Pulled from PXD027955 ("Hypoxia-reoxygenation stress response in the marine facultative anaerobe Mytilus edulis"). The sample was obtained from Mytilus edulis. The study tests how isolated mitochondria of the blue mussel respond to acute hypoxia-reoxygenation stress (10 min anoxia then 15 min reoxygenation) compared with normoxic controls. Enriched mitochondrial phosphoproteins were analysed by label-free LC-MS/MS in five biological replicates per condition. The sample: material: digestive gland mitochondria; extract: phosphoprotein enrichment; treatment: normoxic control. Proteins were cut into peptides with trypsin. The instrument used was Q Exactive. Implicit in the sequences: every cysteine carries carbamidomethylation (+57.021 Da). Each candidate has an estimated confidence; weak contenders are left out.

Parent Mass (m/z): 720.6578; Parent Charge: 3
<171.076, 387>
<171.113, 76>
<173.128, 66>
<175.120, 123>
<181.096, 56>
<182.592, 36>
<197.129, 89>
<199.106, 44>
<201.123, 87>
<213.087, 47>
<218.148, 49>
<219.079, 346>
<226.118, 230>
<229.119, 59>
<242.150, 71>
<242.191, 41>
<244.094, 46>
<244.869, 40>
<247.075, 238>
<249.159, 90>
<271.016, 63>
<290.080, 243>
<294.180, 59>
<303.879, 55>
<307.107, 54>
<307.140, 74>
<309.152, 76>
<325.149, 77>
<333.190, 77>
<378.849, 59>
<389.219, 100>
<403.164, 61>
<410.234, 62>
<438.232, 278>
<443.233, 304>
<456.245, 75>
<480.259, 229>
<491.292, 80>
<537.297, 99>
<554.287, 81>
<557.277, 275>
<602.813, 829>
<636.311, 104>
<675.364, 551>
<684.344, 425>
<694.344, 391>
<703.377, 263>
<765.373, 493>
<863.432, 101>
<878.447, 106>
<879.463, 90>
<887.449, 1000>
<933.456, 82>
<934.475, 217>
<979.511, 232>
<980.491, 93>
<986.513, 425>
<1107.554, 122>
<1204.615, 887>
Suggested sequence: DMGSCEIYPQTIAHNPNGR (confidence 99%)
Modifications: only the fixed ones
Formula: C89H138N28O31S2
Theoretical neutral mass: 2158.9524 Da
Intensity explained: 48%
Cleavages seen: 11 of 18
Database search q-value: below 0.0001
Peak assignments:
- 1204.615: y11
- 602.813: y11^2
- 765.373: y7
- 684.344: y12^2
- 694.344: y6
- 219.079: a2
- 443.233: y4
- 557.277: y5
- 290.080: internal-CE
- 247.075: b2
- 979.511: y9
- 226.118: internal-PQ
- 175.120: y1
- 1107.554: y10
- 878.447: y8
- 554.287: y10^2
- 403.164: internal-CEI